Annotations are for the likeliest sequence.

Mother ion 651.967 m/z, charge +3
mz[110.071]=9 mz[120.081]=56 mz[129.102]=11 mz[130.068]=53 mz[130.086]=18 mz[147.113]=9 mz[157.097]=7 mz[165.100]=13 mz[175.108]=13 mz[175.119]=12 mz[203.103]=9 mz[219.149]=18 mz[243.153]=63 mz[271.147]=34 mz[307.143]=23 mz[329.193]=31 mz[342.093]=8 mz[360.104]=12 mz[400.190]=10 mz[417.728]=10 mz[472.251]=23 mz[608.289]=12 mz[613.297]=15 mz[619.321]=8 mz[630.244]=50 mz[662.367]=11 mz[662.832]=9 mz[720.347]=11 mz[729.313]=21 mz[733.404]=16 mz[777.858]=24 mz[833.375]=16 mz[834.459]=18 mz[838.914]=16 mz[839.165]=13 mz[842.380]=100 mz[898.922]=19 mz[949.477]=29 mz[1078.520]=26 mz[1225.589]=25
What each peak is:
- 120.08: immonium F
- 129.10: y1-H2O
- 130.07: a1
- 130.09: y1-NH3
- 147.11: y1
- 243.15: a2
- 271.15: b2
- 307.14: y2
- 342.09: internal EDD-H2O
- 360.10: internal EDD
- 400.19: b3
- 417.73: y7++
- 613.30: y10++
- 630.24: b5
- 662.37: y5
- 662.83: y11++
- 720.35: y12++
- 729.31: b6
- 733.40: y6
- 777.86: y13++
- 833.38: y14-H2O++
- 842.38: y14++
- 898.92: y15++
- 949.48: y8
- 1078.52: y9
- 1225.59: y10
Call: [+26.0157]-MLEDDVFEDTANKIC[+57.0215]K
Reliability: fairly high, 90%
Theoretical neutral mass: 1952.8860 Da
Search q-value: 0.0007
Protein match: Chromosome condensation protein dpy-27 (dpy-27, P48996)
Location: 1112-1127
Order not fixed by the main ion series: N12-I14

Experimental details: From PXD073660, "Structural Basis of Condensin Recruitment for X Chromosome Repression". Biological source: Caenorhabditis elegans. Conditions of this sample: treatment: BS3 cross-linking; dose: 0.5 mM BS3; extract: in-gel trypsin digest of cross-linked bands. Digestion: trypsin. The data come from Orbitrap Ascend.